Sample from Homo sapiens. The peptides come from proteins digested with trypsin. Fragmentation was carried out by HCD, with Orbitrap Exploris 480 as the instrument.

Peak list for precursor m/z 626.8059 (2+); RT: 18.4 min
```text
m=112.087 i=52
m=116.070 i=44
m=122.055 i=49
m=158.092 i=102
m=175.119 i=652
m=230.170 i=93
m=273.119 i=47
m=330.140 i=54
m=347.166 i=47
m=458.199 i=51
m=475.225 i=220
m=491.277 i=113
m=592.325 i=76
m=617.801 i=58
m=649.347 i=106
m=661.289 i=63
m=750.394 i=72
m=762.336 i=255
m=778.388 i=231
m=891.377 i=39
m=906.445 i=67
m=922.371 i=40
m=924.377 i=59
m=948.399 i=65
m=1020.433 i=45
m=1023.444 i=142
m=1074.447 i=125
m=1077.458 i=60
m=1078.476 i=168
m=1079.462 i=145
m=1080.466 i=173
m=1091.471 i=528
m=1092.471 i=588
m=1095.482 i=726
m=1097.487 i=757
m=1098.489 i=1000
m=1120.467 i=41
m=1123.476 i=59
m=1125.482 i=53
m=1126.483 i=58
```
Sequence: (tmtpro)-GETGEQGDR
ID confidence: high, 99%
Modified residues: a TMTpro tag on the N-terminus; Molecular formula: C43[13C]7H82N14[15N]2O21; Calculated mass: 1251.6016 Da; Backbone bonds with an ion: 7 of 8; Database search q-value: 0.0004; Measured neutral mass: 1251.597 Da
Ion assignments:
112.087	Imm-R-NH3
158.092	y1-NH3
175.119	y1
273.119	y2-NH3
330.140	y3-NH3
347.166	y3
458.199	y4-NH3
475.225	y4
491.277	b2
592.325	b3
617.801	precursor-H2O++
649.347	b4
661.289	y6
750.394	a5
762.336	y7
778.388	b5
891.377	y8
906.445	b6